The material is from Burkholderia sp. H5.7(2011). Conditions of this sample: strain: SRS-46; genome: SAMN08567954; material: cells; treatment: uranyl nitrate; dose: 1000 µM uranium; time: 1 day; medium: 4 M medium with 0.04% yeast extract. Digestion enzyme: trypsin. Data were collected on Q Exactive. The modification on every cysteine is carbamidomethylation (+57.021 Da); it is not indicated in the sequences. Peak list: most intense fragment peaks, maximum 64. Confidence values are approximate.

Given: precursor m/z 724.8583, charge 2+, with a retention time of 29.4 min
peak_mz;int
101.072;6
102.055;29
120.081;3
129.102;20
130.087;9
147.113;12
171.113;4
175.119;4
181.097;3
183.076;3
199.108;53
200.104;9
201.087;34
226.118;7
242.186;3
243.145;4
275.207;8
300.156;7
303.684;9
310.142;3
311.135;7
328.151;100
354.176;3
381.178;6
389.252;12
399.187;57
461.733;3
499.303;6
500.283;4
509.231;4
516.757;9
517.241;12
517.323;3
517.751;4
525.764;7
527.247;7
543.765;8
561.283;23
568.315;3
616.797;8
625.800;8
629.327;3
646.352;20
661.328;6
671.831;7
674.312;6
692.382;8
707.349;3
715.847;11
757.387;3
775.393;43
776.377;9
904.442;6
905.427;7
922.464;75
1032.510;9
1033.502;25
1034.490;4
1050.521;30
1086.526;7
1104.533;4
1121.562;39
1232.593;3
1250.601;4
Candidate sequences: {"[Formyl]-VAEAQFEEQNKK": 0.90}
Molecular formula: C62H97N17O23 | Theoretical neutral mass: 1447.6943 Da | Error: +5.3 ppm | Backbone bonds with an ion: 10 of 11 | Observed mass: 1447.702 Da | Order taken from the database: E8-Q9
Labelled peaks:
m/z 101.07: Imm-Q
m/z 102.06: Imm-E
m/z 120.08: Imm-F
m/z 129.10: y1-H2O
m/z 130.09: y1-NH3
m/z 147.11: y1
m/z 171.11: a2
m/z 181.10: b2-H2O
m/z 183.08: internal AE-H2O
m/z 199.11: b2
m/z 200.10: internal AQ
m/z 201.09: internal AE
m/z 243.15: internal NK
m/z 275.21: y2
m/z 300.16: a3
m/z 310.14: b3-H2O
m/z 328.15: b3
m/z 381.18: b4-H2O
m/z 389.25: y3
m/z 399.19: b4
m/z 461.73: y7²⁺
m/z 500.28: y4-NH3
m/z 509.23: b5-H2O
m/z 516.76: y8-H2O²⁺
m/z 525.76: y8²⁺
m/z 527.25: b5
m/z 561.28: y9²⁺
m/z 616.80: y10-H2O²⁺
m/z 625.80: y10²⁺
m/z 629.33: y5-NH3
m/z 646.35: y5
m/z 661.33: y11²⁺
m/z 674.31: b6
m/z 715.85: precursor-H2O²⁺
m/z 757.39: y6-H2O
m/z 775.39: y6
m/z 922.46: y7
m/z 1032.51: y8-H2O
m/z 1033.50: y8-NH3
m/z 1050.52: y8
m/z 1104.53: y9-NH3
m/z 1121.56: y9
m/z 1232.59: y10-H2O
m/z 1250.60: y10